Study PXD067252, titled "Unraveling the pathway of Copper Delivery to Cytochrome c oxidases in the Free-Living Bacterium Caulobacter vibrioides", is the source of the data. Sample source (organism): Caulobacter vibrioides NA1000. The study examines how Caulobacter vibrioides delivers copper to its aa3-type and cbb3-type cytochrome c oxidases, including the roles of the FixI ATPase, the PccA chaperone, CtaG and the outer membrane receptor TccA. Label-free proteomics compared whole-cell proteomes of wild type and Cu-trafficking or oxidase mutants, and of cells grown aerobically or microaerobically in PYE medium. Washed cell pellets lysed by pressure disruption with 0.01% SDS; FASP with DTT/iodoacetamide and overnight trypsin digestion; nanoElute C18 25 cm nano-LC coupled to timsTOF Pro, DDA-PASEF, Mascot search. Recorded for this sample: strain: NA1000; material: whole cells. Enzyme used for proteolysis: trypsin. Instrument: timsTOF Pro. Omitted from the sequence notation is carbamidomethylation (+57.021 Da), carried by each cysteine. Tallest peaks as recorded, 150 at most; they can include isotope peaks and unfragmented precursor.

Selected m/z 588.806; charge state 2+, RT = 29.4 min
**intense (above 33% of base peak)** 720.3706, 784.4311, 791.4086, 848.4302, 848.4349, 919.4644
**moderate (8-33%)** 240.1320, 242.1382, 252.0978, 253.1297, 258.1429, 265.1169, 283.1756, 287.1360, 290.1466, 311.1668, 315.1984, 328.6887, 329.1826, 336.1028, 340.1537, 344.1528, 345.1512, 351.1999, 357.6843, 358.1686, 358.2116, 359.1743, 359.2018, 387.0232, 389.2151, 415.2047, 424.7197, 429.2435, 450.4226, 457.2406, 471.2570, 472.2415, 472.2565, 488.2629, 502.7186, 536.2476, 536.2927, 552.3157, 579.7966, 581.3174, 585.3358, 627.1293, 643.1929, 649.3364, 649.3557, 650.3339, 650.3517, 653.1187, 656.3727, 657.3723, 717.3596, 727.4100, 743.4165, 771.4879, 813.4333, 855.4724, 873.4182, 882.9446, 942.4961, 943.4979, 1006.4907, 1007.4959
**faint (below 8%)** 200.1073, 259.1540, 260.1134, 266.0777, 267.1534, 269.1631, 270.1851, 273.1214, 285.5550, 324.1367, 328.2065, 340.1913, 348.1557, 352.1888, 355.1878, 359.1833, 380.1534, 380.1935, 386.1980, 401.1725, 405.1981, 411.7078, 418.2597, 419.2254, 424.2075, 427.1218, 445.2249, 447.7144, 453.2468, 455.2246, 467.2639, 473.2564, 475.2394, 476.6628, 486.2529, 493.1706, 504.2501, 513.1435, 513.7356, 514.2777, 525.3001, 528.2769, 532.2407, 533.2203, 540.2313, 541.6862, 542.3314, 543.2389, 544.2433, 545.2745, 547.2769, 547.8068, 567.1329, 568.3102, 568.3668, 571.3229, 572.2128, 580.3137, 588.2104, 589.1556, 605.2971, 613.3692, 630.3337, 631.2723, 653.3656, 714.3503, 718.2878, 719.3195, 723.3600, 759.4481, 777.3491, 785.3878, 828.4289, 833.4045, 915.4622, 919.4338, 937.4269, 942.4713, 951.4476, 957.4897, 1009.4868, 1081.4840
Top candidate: GISAGAALM(+15.99)VDR [secure, 99%]
Mods: oxidation on M9
Elemental formula: C48H85N15O17S
Calculated mass: 1175.5969 Da
Matched intensity: 44%
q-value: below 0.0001
Species: Caulobacter vibrioides
Observed mass: 1175.597 Da
Order not fixed by the main ion series: G1-I2, D11-R12
Peak labels:
- 240.1320: b3-H2O
- 258.1429: b3
- 273.1214: y2-NH3
- 287.1360: int. SAGA
- 290.1466: y2
- 311.1668: b4-H2O
- 329.1826: b4
- 358.2116: a5
- 386.1980: b5
- 389.2151: y3
- 424.7197: y8(2+)
- 429.2435: a6
- 457.2406: b6
- 528.2769: b7
- 536.2476: y4
- 579.7966: precursor-H2O(2+)
- 585.3358: y5-CH4SO
- 649.3364: y5
- 650.3339: y5 isotope
- 656.3727: y6-CH4SO
- 657.3723: y6-CH4SO isotope
- 720.3706: y6
- 727.4100: y7-CH4SO
- 784.4311: y8-CH4SO
- 791.4086: y7
- 848.4302: y8
- 855.4724: y9-CH4SO
- 919.4644: y9
- 942.4961: y10-CH4SO
- 943.4979: y10-CH4SO isotope
- 1006.4907: y10
- 1007.4959: y10 isotope